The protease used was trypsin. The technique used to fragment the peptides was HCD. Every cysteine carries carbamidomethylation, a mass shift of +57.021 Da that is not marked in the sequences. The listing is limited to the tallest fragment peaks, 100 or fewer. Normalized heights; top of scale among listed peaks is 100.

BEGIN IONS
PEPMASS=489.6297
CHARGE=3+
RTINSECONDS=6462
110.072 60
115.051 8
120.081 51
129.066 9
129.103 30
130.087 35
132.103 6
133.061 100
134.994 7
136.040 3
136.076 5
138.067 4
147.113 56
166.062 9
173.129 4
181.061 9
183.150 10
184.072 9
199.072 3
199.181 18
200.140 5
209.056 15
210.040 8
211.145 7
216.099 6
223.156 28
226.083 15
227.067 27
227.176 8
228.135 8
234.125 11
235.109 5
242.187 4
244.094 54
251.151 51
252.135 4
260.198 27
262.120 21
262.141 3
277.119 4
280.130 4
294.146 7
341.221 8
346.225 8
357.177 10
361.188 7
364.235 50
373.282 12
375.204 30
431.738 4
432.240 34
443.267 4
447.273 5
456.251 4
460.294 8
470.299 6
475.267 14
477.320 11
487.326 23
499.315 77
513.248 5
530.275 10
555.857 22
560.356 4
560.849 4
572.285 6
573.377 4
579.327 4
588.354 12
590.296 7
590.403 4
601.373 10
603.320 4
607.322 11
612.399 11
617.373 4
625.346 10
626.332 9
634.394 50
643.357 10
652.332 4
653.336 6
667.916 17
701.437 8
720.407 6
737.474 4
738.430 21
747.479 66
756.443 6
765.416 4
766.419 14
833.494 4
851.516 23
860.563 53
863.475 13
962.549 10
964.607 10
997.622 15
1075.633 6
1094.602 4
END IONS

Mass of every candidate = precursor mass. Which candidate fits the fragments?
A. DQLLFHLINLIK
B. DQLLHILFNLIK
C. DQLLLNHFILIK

Answer B: DQLLHILFNLIK. b and y ion matches: 11 for A, 17 for B and 10 for C.

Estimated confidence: 99%
Identified fragments: 110.072 H immonium | 120.081 F immonium | 129.103 y1-H2O | 130.087 y1-NH3 | 147.113 y1 | 199.181 int LL-CO | 200.140 int NL-CO | 216.099 a2 | 223.156 int LH-CO | 226.083 b2-H2O | 227.067 b2-NH3 | 227.176 int LL | 228.135 int NL | 234.125 int FN-CO | 242.187 y2-H2O | 244.094 b2 | 251.151 int LH | 260.198 y2 | 262.120 int FN | 341.221 int NLI | 357.177 b3 | 364.235 int LLH | 373.282 y3 | 375.204 int LFN | 470.299 y4-NH3 | 477.320 int LLHI | 487.326 y4 | 499.315 y8++ | 555.857 y9++ | 579.327 a5 | 590.296 b5-NH3 | 607.322 b5 | 612.399 y10++ | 617.373 y5-NH3 | 634.394 y5 | 667.916 y11-NH3++ | 720.407 b6 | 747.479 y6 | 833.494 b7 | 860.563 y7 | 962.549 b8-H2O | 997.622 y8 | 1094.602 b9